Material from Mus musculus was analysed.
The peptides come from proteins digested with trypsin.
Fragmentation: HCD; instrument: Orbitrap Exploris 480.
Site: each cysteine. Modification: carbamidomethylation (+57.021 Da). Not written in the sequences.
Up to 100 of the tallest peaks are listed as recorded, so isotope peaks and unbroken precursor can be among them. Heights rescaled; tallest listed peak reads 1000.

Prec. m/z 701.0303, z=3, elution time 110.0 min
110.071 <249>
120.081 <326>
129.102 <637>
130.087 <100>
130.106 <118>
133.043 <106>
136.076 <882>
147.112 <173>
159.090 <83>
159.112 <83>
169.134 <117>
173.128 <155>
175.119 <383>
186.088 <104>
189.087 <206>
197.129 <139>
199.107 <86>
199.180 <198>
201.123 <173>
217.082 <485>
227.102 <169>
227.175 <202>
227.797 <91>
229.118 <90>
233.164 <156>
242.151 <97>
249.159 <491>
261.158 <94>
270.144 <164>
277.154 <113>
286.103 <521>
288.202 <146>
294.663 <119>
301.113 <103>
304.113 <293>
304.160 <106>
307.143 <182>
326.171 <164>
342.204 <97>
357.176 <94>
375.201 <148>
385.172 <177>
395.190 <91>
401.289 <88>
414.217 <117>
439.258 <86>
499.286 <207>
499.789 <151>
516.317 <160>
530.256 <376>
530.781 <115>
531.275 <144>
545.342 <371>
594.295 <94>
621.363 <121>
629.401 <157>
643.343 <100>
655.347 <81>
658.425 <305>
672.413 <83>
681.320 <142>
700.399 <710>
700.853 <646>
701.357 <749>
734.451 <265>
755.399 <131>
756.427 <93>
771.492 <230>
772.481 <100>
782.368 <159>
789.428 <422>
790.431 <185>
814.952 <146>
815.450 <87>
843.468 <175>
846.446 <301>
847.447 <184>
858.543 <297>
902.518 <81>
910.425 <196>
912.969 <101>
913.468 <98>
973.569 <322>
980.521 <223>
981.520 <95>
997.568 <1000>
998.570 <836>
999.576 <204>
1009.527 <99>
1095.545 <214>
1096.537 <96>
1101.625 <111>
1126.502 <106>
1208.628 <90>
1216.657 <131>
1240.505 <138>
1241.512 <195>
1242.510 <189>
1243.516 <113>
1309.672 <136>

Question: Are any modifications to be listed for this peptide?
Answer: No, none to report.

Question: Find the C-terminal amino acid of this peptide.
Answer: That is arginine (R).

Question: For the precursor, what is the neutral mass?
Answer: Subtract 1.00728 from the m/z and multiply the result by 3: 2100.069 Da.

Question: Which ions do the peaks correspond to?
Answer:
| m/z | ion |
|---|---|
| 175.119 | y1 +R |
| 304.160 | y2 +E |
| 530.256 | y4 +PE |
| 643.343 | y5 +I |
| 756.427 | y6 +L |
| 843.468 | y7 +S |
| 980.521 | y8 +H |
| 1095.545 | y9 +D |
| 1208.628 | y10 +I |
| 1309.672 | y11 +T |
| 655.347 | y11++ |
| 755.399 | y13++ +SL |
| 912.969 | y16++ +SEV |
| 277.154 | b2 +LY |
| 249.159 | a2 |
| 110.071 | imm. H |
| 136.076 | imm. Y |
| 913.468 | y16++ M+1 |
| 981.520 | y8 M+1 |

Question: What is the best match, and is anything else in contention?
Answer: LYSEVSLTIDHSLIPEER
Probability: 99%
Probable co-eluting peptide: ANDQDSLISGILR (2+, m/z 701.37): b2 186.088, y2 288.202, b3 301.113, y3 401.289, y5 545.342, y6 658.425, y8 858.543, y9 973.569, y10 1101.625, y11 1216.657